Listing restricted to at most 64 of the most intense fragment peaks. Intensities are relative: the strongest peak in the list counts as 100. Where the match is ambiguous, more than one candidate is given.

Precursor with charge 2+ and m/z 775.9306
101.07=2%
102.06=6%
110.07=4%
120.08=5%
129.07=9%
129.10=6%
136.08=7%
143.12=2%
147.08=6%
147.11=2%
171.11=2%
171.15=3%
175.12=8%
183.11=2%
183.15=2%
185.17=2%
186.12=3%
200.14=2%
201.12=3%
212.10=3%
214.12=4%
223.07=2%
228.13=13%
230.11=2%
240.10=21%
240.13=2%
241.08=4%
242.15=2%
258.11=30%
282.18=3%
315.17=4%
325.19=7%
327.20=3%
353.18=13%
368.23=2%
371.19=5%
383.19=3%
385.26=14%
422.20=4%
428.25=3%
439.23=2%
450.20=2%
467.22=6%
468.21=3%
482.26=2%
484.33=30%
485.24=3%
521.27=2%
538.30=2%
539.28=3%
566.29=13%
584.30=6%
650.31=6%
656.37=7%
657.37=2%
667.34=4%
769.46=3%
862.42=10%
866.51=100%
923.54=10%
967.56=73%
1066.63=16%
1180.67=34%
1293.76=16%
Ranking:
1. EQINVTPLGDVPLR | possible, 50%
2. EQLNVTPLGDVPLR | possible, 50%
Assigned peaks under the best match: y(1) (175.12); y(3) (385.26); y(4) (484.33); y(6) (656.37); y(7) (769.46); y(8) (866.51); y(9) (967.56); y(10) (1066.63); y(11) (1180.67); y(12) (1293.76); b(2) (258.11); b(3) (371.19); b(5) (584.30); y(3)-17 (368.23); b(2)-18 (240.10); b(2)-17 (241.08); b(3)-18 (353.18); b(4)-18 (467.22); b(4)-17 (468.21); b(5)-18 (566.29); b(6)-18 (667.34); a(1) (102.06); a(2) (230.11); internal LG-28 (143.12); internal LG (171.11); internal VT-18 (183.11); internal NV-28 (186.12); internal IN-28 (200.14); internal VT (201.12); internal NV (214.12); internal IN (228.13); internal QI (242.15); internal NVT (315.17); internal INV (327.20); internal INVT (428.25); internal PLGDV (482.26); immonium Q (101.07)

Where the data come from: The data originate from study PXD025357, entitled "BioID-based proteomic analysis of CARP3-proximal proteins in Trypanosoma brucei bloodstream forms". The sample was sourced from Trypanosoma brucei. The enzyme used for digestion was trypsin. The experiment used Q Exactive as its mass spectrometer. The peak lists were processed by MaxQuant, which moves fragments of known charge to their 1+ m/z.